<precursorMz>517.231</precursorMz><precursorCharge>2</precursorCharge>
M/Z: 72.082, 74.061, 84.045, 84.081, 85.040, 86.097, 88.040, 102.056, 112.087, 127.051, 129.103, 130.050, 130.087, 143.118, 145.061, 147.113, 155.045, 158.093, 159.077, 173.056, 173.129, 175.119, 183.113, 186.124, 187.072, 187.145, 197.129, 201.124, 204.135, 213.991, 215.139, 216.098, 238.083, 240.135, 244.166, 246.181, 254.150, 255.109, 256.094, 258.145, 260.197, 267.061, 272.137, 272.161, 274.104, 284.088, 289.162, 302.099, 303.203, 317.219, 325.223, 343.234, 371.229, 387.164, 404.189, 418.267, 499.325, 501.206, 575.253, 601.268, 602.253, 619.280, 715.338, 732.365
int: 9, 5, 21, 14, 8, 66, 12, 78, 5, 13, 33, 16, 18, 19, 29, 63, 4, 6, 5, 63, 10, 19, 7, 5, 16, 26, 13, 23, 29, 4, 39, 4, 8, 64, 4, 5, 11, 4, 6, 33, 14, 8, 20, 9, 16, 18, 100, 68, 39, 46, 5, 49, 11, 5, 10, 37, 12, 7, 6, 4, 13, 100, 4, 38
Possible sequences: {"DGEITNDNR": 0.99}
Chemical formula: C39H64N14O19; Monoisotopic mass: 1032.4472 Da; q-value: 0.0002; Neutral mass: 1032.447 Da; Order not shown by the fragments: D1-G2, T5-N6
Fragment assignments: T immonium at 74.061, E-H2O immonium at 84.045, L/I immonium at 86.097, a1 at 88.040, E immonium at 102.056, R-NH3 immonium at 112.087, a2 at 145.061, b2-H2O at 155.045, y1-NH3 at 158.093, internal-GE-CO at 159.077, b2 at 173.056, y1 at 175.119, internal-GE at 187.072, internal-IT-CO at 187.145, internal-IT-H2O at 197.129, internal-IT at 215.139, internal-TN at 216.098, y2-NH3 at 272.137, a3 at 274.104, b3-H2O at 284.088, y2 at 289.162, b3 at 302.099, y3-NH3 at 387.164, y3 at 404.189, y4-NH3 at 501.206, y5-H2O at 601.268, y5-NH3 at 602.253, y5 at 619.280, y6-NH3 at 715.338, y6 at 732.365

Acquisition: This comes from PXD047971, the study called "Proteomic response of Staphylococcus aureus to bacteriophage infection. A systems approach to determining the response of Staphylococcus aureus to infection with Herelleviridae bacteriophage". This sample is of Staphylococcus aureus origin. Experimental condition: strain: SA191REV (sequence type 239); material: cells; medium: LB. Cleavage enzyme: trypsin. Measurements were performed with Q Exactive HF as the instrument.